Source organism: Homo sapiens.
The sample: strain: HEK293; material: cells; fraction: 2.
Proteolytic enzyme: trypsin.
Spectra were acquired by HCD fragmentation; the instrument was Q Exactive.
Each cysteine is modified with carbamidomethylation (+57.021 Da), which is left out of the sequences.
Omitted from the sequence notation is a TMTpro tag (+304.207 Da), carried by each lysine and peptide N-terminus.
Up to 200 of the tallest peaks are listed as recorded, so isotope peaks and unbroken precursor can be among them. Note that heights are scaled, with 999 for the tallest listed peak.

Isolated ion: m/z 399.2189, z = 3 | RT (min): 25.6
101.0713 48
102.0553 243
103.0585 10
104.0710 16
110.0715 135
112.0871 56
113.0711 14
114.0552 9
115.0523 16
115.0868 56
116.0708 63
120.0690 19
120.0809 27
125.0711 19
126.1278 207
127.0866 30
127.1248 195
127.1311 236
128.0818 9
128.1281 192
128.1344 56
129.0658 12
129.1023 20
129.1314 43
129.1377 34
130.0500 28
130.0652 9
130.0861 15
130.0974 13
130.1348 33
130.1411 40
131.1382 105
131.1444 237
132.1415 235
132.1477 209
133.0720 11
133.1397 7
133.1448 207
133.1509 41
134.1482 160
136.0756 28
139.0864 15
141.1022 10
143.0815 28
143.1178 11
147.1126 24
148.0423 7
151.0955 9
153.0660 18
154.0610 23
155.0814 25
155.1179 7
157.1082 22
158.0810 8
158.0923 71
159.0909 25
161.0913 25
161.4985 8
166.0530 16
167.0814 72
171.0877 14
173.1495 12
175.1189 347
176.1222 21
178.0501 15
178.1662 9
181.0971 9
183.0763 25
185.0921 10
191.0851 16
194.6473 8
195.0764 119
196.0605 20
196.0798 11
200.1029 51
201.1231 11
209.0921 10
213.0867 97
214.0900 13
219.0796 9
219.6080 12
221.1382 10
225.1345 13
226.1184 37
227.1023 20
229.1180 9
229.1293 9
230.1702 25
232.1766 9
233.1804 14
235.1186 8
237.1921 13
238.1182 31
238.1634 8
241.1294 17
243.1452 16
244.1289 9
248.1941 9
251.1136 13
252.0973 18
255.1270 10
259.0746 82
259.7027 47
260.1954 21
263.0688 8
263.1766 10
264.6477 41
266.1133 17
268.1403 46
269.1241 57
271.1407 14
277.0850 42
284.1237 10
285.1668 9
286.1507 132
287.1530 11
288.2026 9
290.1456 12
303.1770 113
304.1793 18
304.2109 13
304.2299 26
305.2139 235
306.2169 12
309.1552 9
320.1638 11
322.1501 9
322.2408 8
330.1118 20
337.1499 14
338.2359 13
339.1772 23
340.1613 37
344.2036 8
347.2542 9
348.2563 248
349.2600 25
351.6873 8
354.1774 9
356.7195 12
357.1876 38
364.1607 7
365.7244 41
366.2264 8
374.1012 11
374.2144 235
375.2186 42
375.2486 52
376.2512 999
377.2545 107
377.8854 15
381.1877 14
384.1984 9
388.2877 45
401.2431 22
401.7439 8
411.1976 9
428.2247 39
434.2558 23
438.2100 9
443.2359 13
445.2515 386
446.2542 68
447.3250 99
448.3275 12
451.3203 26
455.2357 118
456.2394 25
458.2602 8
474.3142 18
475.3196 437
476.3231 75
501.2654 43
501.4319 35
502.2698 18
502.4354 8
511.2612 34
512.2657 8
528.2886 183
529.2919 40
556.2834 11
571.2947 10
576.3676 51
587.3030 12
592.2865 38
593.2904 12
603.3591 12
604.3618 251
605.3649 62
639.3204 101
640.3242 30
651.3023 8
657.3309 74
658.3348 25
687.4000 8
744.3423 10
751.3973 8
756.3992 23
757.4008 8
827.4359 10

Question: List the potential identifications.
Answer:
1) AVEM(+15.99)AAQR (99%)

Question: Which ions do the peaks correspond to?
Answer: 376.25 -> b1, 475.32 -> b2, 445.25 -> y4, 175.12 -> y1, 604.36 -> b3, 348.26 -> a1, 102.06 -> immonium E, 131.14 -> reporter ion, 127.13 -> reporter ion, 132.14 -> reporter ion, 305.21 -> cleaved tag, 374.21 -> y3, 132.15 -> reporter ion, 126.13 -> reporter ion, 133.14 -> reporter ion, 127.12 -> reporter ion, 128.13 -> reporter ion, 528.29 -> y5-CH4SO, 134.15 -> reporter ion, 286.15 -> y2-NH3, 303.18 -> y2, 377.25 -> b1 isotope, 131.14 -> reporter ion, 447.33 -> a2, 259.07 -> EM(+15.99)-H2O internal, 476.32 -> b2 isotope, 657.33 -> y6-CH4SO, 158.09 -> y1-NH3, 446.25 -> y4 isotope, 605.36 -> b3 isotope, 115.09 -> AA-CO internal, 112.09 -> immonium R-NH3, 128.13 -> reporter ion, 576.37 -> a3, 200.10 -> AQ internal, 101.07 -> immonium Q, 129.13 -> reporter ion, 277.09 -> EM(+15.99) internal, 375.22 -> y3 isotope, 133.15 -> reporter ion, 529.29 -> y5-CH4SO isotope, 130.14 -> reporter ion, 428.22 -> y4-NH3, 592.29 -> y5, 357.19 -> y3-NH3, 129.14 -> reporter ion, 130.13 -> reporter ion, 143.08 -> AA internal, 658.33 -> y6-CH4SO isotope, 349.26 -> a1 isotope, 756.40 -> y7-CH4SO, 157.11 -> y1-H2O, 176.12 -> y1 isotope, 304.18 -> y2 isotope, 191.09 -> M(+15.99)A-CO internal, 377.89 -> p-CH4SO+++, 271.14 -> AAQ internal, 306.22 -> cleaved tag isotope, 593.29 -> y5 isotope, 448.33 -> a2 isotope, 287.15 -> y2-NH3 isotope, 201.12 -> VE-CO internal, 103.06 -> immonium E isotope, 229.12 -> VE internal, 219.08 -> M(+15.99)A internal, 285.17 -> y2-H2O, 757.40 -> y7-CH4SO isotope, 751.40 -> b4, 687.40 -> b4-CH4SO, 133.14 -> reporter ion

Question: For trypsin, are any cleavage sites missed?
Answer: Count: 0.

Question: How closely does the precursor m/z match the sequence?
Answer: The mass error is -0.2 ppm, as the calculated m/z is 399.2190.

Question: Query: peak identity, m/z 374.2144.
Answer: The signal at m/z 374.2144 corresponds to y3, namely the last 3 residues (AQR), charge 1+.